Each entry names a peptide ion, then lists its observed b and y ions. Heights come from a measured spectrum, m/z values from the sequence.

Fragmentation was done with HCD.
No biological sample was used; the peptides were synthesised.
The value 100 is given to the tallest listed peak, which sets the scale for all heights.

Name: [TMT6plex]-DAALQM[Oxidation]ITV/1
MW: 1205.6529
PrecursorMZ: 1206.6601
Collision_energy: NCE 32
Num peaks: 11
219.1339 2 y2+
345.1971 23 b1+
416.2343 30 b2+
479.2534 2 y4+
487.2714 82 b3+
600.3555 80 b4+
607.3120 2 y5+
728.4140 100 b5+
875.4494 37 b6+
988.5335 16 b7+
1089.5812 6 b8+

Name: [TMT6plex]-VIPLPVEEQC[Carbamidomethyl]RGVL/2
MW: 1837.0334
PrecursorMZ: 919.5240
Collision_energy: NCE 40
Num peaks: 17
231.1703 3 y2+
329.2386 100 b1+
442.3227 42 b2+
444.2929 3 y4+
539.3754 3 b3+
604.3235 3 y5+
652.4595 13 b4+
732.3821 7 y6+
848.5807 2 b6+
861.4247 8 y7+
977.6233 1 b7+
990.4673 3 y8+
1089.5358 2 y9+
1186.5885 13 y10+
1299.6726 2 y11+
1396.7253 26 y12+
1509.8093 5 y13+

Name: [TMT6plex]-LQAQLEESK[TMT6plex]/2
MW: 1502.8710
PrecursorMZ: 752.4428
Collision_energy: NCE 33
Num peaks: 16
343.2543 100 b1+
376.2757 35 y1+
463.3078 58 y2+
471.3128 75 b2+
542.3500 35 b3+
592.3503 31 y3+
670.4086 41 b4+
721.3929 30 y4+
783.4926 19 b5+
834.4770 23 y5+
912.5352 18 b6+
962.5356 12 y6+
1033.5728 21 y7+
1041.5778 14 b7+
1128.6099 5 b8+
1161.6312 17 y8+

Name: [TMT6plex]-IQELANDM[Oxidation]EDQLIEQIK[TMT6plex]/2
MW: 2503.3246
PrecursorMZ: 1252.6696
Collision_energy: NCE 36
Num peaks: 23
343.2543 55 b1+
376.2757 100 y1+
471.3128 46 b2+
489.3598 43 y2+
600.3555 97 b3+
617.4184 50 y3+
713.4395 71 b4+
746.4610 63 y4+
784.4766 56 b5+
859.5450 33 y5+
898.5195 29 b6+
972.6291 18 y6+
1013.5465 64 b7+
1100.6876 31 y7+
1160.5819 4 b8+
1215.7146 14 y8+
1289.6245 2 b9+
1344.7572 8 y9+
1404.6514 7 b10+
1491.7926 3 y10+
1532.7100 3 b11+
1645.7941 2 b12+
1758.8782 1 b13+

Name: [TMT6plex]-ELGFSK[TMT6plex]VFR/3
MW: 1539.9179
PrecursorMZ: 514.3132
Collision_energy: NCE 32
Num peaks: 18
175.1190 84 y1+
322.1874 6 y2+
359.2128 28 b1+
421.2558 4 y3+
433.2765 6 y5++
472.2969 12 b2+
506.8107 5 y6++
529.3184 35 b3+
535.3214 18 y7++
560.8420 100 b6++
591.8635 46 y8++
610.3762 93 b7++
676.3867 14 b4+
683.9104 79 b8++
763.4188 4 b5+
865.5457 3 y5+
1069.6356 4 y7+
1182.7196 2 y8+

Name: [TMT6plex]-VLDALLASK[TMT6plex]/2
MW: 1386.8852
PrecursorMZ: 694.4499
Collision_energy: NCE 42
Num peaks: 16
329.2386 73 b1+
376.2757 37 y1+
442.3227 21 b2+
463.3078 44 y2+
534.3448 45 y3+
557.3496 100 b3+
628.3867 55 b4+
647.4290 30 y4+
741.4708 51 b5+
760.5130 11 y5+
831.5501 25 y6+
854.5549 24 b6+
925.5920 11 b7+
946.5771 11 y7+
1012.6240 2 b8+
1059.6611 13 y8+

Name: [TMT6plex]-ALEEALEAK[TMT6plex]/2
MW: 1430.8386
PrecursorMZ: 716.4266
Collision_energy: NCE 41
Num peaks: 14
301.2073 54 b1+
376.2757 100 y1+
414.2914 29 b2+
447.3128 41 y2+
543.3340 29 b3+
576.3555 17 y3+
672.3766 42 b4+
689.4395 14 y4+
743.4137 37 b5+
760.4766 14 y5+
856.4977 21 b6+
889.5192 12 y6+
985.5403 15 b7+
1018.5618 10 y7+

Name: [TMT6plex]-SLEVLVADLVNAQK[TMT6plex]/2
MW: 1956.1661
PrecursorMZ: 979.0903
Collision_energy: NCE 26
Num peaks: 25
317.2022 13 b1+
376.2757 40 y1+
430.2863 20 b2+
504.3343 27 y2+
559.3289 47 b3+
575.3714 20 y3+
658.3973 67 b4+
689.4144 53 y4+
771.4814 73 b5+
788.4828 33 y5+
870.5498 100 b6+
901.5668 67 y6+
941.5869 53 b7+
1016.5938 53 y7+
1056.6139 67 b8+
1087.6309 93 y8+
1169.6979 33 b9+
1186.6993 53 y9+
1268.7664 40 b10+
1299.7833 40 y10+
1382.8092 13 b11+
1398.8518 27 y11+
1453.8463 20 b12+
1527.8944 13 y12+
1581.9049 20 b13+

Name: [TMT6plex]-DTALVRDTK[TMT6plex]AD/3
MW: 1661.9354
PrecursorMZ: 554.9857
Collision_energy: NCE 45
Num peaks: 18
134.0448 4 y1+
205.0819 3 y2+
345.1971 35 b1+
443.2714 8 b6++
446.2448 31 b2+
467.7614 3 y6++
500.7849 13 b7++
517.2819 100 b3+
551.3087 3 b8++
562.3398 12 y3+
573.8376 3 y8++
609.3562 3 y9++
630.3660 74 b4+
659.8801 24 y10++
663.3875 25 y4+
729.4344 17 b5+
778.4144 20 y5+
1101.6101 3 b8+

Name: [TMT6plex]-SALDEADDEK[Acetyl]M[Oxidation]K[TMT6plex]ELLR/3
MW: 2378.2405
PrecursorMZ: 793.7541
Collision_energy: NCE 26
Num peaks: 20
175.1190 35 y1+
317.2022 11 b1+
388.2393 8 b2+
401.2871 21 y3+
444.2974 8 y5++
501.3234 13 b3+
602.8679 26 y7++
616.3503 54 b4+
667.3892 91 y8++
724.9026 100 y9++
745.3929 29 b5+
782.4161 14 y10++
816.4301 18 b6+
817.9347 28 y11++
882.4560 52 y12++
931.4570 57 b7+
989.9876 16 b13++
1046.4840 62 b8+
1103.0717 29 b15++
1175.5265 12 b9+

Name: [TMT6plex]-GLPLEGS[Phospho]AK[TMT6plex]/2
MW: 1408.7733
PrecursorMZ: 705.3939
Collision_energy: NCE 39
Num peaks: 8
287.1917 81 b1+
376.2757 54 y1+
400.2757 100 b2+
447.3128 25 y2+
497.3285 8 b3+
610.4125 13 b4+
739.4551 15 b5+
796.4766 4 b6+

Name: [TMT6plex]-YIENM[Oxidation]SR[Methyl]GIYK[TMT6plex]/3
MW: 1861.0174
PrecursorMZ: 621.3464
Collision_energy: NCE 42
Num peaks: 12
270.1732 3 y2++
376.2757 66 y1+
393.2336 91 b1+
440.2843 38 y5++
483.8003 23 y6++
506.3176 53 b2+
539.3391 100 y2+
635.3602 53 b3+
652.4232 19 y3+
709.4446 75 y4+
749.4031 42 b4+
1486.7562 21 b10+